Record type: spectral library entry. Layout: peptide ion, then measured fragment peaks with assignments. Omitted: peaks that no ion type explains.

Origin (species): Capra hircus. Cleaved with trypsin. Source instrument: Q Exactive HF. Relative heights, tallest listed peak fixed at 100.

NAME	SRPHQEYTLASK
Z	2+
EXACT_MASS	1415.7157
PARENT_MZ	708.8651
Ion m/z,RelativeIntensity,Ion
1271.611,8,b11 iso1
1270.608,6,b11
1183.587,47,b10
1173.581,7,y10
1156.598,8,y10-H2O iso1
1155.589,7,y10-H2O
1112.549,17,b9
1084.549,9,a9
999.460,8,b8
981.452,9,b8-H2O
898.421,10,b7
700.358,41,parent-NH3++
682.377,6,y6
592.796,9,b10++ iso1
592.294,7,b10++
556.781,16,b9++
547.773,22,b9-H2O++
500.235,67,b8++
491.230,65,b8-H2O++
478.252,8,b4
449.711,9,b7++
368.181,20,b6++
305.181,46,y3
244.140,37,b2
234.145,100,y2
227.114,35,b2-NH3
216.134,31,y2-H2O
147.113,75,y1
136.076,10,Y immonium
129.102,99,y1-H2O
110.072,10,H immonium
101.108,6,K immonium
END
Estimated probability: 0.99

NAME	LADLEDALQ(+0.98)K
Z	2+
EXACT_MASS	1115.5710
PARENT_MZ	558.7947
Ion m/z,RelativeIntensity,Ion
1003.487,4,y9
932.456,10,y8
817.427,3,y7
704.344,4,y6
575.302,3,y5
460.276,3,y4
429.198,2,internal ADLE
389.238,2,y3
358.160,2,internal DLE
300.155,8,b3
276.156,2,y2
258.144,2,y2-H2O
243.134,24,internal LE
229.118,3,internal DL
215.139,11,internal LE-CO
201.123,7,internal DL-CO
185.128,14,b2
157.133,24,a2
147.113,8,y1
129.102,21,y1-H2O
102.055,4,E immonium
86.097,100,L/I immonium
84.081,11,K-NH3 immonium
END
Estimated probability: 0.99

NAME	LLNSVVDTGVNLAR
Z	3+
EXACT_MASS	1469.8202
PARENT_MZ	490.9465
Ion m/z,RelativeIntensity,Ion
926.503,16,y9-H2O
845.446,35,y8
827.439,14,y8-H2O
730.422,29,y7
629.373,57,y6
572.352,21,y5
509.308,12,b5-H2O
473.282,100,y4
456.255,12,y4-NH3
428.251,16,b4
410.239,21,b4-H2O
359.239,30,y3
301.150,29,internal NSV
283.140,22,internal NSV-H2O
258.144,16,internal TGV
246.156,33,y2
227.175,43,b2
199.180,89,a2
175.119,73,y1
END
Estimated probability: 0.99